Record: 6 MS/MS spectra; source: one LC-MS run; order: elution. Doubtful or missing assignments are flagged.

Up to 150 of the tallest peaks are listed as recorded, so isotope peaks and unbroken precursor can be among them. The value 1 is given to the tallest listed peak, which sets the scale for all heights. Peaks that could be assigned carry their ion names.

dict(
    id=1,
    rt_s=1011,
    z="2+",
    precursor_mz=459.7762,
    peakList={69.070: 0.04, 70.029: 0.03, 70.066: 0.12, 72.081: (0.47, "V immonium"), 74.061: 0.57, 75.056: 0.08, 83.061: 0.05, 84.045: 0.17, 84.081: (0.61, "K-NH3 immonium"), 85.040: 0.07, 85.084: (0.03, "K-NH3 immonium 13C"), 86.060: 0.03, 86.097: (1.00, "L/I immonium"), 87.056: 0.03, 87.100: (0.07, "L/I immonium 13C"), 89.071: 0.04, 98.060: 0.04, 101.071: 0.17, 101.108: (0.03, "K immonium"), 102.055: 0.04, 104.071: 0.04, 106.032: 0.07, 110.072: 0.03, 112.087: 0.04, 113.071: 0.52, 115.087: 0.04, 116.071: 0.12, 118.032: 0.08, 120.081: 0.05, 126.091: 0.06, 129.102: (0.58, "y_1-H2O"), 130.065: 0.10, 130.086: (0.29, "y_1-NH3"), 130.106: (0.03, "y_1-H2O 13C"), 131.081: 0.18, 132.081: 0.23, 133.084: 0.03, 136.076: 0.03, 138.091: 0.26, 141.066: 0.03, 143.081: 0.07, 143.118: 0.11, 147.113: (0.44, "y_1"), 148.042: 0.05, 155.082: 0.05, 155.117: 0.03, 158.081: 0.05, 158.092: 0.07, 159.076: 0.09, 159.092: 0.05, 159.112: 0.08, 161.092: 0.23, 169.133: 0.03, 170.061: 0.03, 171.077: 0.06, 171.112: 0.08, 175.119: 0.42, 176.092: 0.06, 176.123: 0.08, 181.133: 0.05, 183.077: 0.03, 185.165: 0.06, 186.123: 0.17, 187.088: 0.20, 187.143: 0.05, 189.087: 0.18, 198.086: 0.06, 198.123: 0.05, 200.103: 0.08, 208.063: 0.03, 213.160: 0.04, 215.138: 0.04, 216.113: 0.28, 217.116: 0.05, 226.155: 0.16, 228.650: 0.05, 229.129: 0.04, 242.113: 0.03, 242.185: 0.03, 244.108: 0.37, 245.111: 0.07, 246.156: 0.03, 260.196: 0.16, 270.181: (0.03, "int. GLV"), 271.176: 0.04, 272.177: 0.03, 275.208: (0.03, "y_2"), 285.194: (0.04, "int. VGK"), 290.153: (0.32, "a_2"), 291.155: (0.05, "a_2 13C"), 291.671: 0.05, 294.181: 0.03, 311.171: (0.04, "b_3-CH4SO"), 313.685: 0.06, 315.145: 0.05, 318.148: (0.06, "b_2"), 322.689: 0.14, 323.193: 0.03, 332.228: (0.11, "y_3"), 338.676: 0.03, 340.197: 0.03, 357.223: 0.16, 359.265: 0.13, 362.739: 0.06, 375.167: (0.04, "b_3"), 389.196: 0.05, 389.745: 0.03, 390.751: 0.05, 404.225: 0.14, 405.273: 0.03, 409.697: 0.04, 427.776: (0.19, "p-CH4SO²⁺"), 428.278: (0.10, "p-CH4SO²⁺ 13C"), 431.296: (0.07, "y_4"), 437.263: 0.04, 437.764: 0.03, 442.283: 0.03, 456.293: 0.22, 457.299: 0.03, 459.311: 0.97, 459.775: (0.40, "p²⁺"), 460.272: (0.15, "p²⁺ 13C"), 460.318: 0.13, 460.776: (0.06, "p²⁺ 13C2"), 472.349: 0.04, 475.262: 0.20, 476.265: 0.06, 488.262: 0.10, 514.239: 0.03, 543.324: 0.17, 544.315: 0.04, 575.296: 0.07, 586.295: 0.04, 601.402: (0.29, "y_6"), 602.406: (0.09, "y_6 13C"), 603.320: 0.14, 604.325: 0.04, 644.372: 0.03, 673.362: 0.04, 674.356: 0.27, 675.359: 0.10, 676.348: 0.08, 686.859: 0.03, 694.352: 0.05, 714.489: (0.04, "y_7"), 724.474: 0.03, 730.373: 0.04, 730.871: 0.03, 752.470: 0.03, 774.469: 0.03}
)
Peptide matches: {"(cam)-M(ox)IGLVGKK": "75%"}

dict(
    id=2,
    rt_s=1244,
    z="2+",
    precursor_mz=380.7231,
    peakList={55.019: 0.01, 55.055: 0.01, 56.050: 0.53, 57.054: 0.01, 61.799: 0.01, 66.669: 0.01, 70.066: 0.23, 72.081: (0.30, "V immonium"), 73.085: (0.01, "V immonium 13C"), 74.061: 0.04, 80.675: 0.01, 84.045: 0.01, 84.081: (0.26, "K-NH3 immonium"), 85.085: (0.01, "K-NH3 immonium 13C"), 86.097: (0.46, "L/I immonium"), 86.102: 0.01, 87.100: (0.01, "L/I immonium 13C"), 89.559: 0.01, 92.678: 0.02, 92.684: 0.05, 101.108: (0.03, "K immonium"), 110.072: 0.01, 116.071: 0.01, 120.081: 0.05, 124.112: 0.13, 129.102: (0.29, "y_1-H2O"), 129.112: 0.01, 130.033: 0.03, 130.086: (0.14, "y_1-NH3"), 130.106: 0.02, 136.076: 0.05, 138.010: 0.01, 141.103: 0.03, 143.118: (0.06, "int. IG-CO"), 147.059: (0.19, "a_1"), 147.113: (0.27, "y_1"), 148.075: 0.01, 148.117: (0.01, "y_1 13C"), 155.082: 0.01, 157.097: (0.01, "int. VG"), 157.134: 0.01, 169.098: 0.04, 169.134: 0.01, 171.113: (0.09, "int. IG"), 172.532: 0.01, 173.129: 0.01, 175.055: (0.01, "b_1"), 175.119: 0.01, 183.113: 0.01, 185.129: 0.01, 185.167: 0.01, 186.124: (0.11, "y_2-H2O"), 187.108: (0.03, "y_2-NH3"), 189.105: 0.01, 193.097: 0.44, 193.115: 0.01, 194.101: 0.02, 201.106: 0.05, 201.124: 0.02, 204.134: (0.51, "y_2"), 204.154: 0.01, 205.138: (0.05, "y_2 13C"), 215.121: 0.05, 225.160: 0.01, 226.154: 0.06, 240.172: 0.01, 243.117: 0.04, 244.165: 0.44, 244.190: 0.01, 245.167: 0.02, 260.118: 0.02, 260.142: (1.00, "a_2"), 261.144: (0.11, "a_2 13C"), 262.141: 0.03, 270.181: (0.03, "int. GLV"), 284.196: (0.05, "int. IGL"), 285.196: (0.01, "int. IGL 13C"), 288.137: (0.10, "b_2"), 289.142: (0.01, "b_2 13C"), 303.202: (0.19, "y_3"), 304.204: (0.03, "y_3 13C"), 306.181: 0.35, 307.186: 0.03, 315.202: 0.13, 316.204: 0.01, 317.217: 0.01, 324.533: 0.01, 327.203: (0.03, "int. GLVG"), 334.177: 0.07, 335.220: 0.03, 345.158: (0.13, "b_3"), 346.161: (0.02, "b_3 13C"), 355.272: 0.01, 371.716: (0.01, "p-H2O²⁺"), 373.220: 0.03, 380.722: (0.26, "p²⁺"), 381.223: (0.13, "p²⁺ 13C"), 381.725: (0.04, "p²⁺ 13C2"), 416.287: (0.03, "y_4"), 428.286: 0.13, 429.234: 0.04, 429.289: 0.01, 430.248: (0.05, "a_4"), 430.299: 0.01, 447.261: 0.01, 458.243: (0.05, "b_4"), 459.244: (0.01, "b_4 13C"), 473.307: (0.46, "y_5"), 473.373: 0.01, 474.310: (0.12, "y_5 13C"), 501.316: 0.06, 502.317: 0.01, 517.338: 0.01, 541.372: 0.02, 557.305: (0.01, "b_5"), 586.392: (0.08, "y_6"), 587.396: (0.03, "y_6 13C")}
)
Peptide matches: {"(carb)-MIGLVGK": "90%"}
Precursor error: +0.5 ppm
Share of listed intensity explained: 61%
Bond coverage: 6 of 6

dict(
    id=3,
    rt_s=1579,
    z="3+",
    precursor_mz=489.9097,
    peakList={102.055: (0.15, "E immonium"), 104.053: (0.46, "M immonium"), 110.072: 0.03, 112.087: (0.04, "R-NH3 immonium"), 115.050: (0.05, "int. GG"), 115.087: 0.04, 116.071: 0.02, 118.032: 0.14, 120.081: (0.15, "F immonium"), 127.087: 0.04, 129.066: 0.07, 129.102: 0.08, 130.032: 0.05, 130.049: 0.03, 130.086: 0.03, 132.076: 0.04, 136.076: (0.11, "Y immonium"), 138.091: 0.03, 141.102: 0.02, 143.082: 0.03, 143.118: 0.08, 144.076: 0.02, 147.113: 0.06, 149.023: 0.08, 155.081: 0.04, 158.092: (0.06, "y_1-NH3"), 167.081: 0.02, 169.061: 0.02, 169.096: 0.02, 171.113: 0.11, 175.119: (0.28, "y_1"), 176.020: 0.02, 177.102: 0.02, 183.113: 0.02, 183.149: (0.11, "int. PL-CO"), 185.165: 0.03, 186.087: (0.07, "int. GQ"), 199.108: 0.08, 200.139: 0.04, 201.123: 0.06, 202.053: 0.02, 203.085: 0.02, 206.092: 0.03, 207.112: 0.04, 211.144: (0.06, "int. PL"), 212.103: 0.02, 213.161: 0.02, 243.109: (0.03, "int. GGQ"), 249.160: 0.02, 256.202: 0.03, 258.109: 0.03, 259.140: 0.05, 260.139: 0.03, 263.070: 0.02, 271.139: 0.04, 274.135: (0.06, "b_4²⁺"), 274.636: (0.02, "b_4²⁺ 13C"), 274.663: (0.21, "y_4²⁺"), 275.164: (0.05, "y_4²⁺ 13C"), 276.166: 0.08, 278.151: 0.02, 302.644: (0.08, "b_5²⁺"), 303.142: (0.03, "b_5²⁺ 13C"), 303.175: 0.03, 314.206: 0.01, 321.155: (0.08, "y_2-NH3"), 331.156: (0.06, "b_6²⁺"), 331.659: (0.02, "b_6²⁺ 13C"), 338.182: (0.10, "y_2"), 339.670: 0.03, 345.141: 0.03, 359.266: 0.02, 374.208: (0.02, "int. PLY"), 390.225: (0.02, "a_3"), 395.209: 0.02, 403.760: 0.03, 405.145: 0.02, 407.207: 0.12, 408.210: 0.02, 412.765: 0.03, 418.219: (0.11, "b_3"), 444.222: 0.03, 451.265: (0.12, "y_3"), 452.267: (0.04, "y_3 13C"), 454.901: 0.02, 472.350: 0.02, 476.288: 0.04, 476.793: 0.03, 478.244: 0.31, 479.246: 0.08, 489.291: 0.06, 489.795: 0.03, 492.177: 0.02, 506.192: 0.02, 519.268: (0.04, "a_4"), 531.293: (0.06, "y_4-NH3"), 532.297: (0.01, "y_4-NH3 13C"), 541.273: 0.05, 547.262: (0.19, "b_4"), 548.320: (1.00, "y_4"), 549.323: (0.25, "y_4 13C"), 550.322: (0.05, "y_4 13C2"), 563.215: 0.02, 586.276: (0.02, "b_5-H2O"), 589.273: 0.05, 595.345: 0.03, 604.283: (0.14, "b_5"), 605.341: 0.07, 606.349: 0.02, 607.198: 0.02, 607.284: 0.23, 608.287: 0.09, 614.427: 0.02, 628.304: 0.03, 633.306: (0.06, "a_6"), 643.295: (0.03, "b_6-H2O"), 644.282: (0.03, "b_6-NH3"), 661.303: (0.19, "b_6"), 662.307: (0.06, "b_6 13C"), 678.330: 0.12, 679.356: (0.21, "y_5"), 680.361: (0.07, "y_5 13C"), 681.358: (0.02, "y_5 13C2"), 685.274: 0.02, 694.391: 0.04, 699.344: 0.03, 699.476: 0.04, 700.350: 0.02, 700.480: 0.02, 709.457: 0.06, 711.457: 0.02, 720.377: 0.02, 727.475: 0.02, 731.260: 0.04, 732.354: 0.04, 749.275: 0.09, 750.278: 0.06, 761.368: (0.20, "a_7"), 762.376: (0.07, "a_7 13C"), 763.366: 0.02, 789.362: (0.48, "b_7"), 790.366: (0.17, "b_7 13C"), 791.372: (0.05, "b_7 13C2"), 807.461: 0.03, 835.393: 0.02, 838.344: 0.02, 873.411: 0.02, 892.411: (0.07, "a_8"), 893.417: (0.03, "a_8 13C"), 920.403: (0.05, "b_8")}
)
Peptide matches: {"(cam)-RGFEGGQMPLYR": "65%"}

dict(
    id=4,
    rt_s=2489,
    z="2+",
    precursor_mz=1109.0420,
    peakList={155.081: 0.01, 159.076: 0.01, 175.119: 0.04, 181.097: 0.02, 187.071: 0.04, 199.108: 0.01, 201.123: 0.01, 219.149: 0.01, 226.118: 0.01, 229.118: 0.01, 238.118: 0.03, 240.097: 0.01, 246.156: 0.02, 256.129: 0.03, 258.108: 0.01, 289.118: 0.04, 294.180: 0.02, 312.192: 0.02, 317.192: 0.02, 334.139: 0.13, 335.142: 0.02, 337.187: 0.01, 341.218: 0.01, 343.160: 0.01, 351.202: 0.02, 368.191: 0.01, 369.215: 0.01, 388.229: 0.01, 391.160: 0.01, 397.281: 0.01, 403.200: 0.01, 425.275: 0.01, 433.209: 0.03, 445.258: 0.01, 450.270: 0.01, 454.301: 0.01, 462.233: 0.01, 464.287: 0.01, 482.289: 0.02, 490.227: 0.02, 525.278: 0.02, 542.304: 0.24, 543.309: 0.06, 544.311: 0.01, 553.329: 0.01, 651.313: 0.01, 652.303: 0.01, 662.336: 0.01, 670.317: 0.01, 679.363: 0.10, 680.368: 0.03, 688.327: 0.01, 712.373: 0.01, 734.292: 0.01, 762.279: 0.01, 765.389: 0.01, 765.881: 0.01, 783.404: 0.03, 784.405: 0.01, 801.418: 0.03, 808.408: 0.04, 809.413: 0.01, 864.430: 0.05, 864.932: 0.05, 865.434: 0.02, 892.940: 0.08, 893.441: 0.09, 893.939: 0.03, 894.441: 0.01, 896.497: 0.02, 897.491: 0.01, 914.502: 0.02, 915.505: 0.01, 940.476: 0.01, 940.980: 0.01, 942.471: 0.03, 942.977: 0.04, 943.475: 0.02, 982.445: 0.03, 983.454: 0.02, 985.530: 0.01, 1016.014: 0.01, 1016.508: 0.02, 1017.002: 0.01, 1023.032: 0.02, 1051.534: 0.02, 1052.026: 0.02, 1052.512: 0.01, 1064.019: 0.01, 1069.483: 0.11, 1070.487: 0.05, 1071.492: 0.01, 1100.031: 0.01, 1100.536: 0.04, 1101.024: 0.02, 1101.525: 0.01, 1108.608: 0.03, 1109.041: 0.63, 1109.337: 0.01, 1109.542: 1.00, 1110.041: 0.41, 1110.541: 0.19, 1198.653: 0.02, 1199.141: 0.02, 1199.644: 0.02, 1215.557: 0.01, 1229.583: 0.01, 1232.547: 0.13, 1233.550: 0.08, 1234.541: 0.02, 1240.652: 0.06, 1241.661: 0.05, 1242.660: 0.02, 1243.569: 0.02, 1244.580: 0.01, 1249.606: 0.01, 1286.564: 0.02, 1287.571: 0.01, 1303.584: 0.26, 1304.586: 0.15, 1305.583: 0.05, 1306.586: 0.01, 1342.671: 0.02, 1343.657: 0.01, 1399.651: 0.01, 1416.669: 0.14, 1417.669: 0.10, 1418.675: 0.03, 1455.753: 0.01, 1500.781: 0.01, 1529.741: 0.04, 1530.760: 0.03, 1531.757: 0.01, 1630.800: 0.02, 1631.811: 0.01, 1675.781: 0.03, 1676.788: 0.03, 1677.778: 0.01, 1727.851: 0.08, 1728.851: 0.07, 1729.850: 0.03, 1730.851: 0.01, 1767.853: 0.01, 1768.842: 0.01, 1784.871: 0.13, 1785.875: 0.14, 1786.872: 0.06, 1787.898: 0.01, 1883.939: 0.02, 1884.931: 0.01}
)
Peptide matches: not identified

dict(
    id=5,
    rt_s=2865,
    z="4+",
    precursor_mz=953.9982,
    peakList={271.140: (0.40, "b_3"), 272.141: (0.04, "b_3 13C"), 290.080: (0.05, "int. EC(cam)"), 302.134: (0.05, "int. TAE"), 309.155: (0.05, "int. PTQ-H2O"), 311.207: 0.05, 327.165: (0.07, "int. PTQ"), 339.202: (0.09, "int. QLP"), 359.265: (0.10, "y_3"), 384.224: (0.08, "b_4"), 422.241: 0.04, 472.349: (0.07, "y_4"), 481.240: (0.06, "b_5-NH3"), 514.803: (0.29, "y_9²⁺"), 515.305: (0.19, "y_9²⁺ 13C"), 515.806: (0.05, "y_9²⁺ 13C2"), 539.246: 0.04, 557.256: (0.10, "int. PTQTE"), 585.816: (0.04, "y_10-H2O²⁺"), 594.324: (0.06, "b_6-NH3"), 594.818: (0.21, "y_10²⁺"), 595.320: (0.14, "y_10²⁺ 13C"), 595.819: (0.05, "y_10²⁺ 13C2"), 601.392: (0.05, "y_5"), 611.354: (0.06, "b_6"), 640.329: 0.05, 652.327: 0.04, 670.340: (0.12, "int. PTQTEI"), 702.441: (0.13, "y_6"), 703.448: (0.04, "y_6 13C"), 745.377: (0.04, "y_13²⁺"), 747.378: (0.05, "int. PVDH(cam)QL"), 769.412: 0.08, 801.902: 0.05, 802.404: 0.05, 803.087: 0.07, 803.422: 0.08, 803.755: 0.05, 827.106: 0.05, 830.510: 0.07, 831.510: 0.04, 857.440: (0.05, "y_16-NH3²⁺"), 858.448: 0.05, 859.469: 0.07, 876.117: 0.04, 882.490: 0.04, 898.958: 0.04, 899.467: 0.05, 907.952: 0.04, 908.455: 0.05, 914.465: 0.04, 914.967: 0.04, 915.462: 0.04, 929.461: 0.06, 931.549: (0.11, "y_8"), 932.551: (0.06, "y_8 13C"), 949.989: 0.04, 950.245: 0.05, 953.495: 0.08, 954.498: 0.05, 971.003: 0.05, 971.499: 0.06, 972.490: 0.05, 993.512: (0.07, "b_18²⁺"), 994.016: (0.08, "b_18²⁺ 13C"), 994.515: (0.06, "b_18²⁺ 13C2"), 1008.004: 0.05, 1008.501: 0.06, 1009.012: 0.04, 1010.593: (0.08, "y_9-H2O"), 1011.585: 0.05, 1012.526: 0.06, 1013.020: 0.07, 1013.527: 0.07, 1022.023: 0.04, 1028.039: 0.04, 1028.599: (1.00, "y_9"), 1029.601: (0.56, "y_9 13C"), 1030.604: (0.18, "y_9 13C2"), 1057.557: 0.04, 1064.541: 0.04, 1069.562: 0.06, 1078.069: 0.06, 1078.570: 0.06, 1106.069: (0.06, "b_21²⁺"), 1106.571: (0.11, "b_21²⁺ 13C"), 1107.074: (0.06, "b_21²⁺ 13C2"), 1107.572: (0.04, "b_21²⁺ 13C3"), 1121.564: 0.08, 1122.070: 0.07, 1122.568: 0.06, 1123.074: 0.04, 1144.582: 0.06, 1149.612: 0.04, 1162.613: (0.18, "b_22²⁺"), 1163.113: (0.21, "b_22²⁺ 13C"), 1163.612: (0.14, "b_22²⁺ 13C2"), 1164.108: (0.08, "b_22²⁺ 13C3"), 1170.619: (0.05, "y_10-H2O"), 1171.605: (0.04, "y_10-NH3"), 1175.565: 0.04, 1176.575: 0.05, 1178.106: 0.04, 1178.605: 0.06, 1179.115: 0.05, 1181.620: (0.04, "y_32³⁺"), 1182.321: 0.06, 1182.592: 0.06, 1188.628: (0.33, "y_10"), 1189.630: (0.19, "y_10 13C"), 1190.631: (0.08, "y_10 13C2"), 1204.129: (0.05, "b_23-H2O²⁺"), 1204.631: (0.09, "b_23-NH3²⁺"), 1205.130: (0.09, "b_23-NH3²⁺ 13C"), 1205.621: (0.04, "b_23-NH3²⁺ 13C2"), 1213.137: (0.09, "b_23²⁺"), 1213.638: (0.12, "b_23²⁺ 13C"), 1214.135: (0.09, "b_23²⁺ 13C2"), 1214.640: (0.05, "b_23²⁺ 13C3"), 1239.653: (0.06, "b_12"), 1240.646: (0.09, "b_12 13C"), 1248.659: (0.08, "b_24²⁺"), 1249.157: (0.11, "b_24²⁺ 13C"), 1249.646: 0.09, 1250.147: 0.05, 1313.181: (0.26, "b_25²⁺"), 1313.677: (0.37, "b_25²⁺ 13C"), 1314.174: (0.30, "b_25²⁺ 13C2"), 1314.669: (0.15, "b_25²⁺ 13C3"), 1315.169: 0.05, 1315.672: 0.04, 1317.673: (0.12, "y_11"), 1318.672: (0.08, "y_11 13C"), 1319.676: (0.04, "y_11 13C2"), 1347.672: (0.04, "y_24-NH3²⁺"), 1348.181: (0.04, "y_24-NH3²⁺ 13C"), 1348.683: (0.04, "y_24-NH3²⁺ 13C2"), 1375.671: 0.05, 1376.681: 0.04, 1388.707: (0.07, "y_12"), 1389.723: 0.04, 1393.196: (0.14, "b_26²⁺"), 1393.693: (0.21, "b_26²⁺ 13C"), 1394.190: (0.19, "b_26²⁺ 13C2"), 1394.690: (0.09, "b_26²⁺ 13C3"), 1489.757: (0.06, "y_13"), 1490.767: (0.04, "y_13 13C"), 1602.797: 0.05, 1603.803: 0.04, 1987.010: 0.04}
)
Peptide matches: {"GNVINLSLGFSHPVDH(cam)QLPAGITAEC(cam)PTQTEIVLK": "45%", "GNVINLSLGFSHPVD(cam)HQLPAGITAEC(cam)PTQTEIVLK": "15%", "GNVINLSLGFSH(cam)PVDHQLPAGITAEC(cam)PTQTEIVLK": "10%"}
The fragments leave the site open.

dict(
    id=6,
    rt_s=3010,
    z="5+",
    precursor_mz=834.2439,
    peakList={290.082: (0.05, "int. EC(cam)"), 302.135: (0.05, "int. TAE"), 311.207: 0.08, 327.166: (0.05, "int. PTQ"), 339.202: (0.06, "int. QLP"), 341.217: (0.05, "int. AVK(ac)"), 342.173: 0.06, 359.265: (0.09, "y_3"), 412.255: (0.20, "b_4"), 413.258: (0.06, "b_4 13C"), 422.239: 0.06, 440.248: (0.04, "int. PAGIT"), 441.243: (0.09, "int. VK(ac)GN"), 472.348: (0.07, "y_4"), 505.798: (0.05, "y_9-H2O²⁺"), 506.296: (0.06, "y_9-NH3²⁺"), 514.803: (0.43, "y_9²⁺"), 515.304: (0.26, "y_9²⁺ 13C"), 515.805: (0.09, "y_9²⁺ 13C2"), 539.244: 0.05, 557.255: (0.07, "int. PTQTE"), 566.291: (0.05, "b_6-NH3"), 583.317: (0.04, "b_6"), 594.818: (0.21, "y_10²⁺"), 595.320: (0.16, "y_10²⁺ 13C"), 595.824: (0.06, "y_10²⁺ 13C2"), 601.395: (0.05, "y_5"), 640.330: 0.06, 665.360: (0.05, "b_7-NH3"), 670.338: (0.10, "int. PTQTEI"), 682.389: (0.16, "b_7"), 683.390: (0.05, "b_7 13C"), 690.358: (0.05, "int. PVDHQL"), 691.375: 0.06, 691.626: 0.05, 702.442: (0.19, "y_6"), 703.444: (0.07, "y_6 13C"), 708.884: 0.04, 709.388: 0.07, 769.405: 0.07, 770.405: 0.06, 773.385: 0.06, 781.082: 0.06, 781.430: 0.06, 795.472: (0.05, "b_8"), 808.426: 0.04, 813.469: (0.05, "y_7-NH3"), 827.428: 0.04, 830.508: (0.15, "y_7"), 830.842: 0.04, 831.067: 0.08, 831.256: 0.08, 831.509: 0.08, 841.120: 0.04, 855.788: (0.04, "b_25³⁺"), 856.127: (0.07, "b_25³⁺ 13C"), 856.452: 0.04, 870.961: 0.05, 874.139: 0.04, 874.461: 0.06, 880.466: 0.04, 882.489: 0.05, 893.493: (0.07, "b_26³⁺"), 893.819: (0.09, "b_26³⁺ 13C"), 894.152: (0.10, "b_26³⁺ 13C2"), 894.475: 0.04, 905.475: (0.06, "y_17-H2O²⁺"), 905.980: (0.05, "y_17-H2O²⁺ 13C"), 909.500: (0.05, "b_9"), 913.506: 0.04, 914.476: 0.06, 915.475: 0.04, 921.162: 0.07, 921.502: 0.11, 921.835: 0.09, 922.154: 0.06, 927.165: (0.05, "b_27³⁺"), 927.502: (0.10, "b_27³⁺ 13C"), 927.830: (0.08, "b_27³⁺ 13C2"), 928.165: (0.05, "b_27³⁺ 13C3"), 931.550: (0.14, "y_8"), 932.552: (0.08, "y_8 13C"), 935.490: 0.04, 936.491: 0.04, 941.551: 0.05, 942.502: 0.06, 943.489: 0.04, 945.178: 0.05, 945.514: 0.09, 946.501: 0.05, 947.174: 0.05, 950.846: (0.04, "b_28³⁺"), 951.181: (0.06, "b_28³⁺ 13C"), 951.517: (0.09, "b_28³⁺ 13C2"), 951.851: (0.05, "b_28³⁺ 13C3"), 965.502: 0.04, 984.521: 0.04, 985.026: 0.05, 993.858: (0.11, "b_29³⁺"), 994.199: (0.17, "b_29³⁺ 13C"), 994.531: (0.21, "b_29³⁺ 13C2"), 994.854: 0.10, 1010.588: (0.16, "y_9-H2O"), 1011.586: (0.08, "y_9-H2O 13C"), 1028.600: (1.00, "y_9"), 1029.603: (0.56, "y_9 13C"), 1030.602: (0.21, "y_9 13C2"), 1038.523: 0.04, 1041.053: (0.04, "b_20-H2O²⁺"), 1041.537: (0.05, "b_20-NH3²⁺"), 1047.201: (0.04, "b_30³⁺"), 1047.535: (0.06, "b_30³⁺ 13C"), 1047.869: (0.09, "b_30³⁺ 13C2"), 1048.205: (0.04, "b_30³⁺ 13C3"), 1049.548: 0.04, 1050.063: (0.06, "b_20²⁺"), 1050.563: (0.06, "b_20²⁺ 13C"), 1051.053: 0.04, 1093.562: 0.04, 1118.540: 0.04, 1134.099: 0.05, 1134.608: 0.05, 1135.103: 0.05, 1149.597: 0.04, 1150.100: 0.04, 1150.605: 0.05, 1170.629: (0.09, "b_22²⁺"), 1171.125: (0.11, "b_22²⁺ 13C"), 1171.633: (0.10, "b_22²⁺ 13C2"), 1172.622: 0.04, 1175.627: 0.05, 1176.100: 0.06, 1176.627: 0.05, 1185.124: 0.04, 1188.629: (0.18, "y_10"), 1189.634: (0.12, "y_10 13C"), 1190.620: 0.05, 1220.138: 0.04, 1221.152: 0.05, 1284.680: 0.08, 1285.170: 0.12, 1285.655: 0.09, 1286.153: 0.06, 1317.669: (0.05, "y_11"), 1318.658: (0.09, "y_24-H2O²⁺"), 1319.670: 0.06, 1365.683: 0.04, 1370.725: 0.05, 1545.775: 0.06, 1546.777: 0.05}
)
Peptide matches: {"AAVK(ac)GNVINLSLGFSHPVDHQLPAGITAEC(cam)PTQTEIVLK": "85%"}
Precursor error: -0.1 ppm
Share of listed intensity explained: 66%
Bond coverage: 19 of 38

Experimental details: The sample: method: data-dependent acquisition. The protein sample was treated with trypsin for digestion. Ions fragmented via HCD.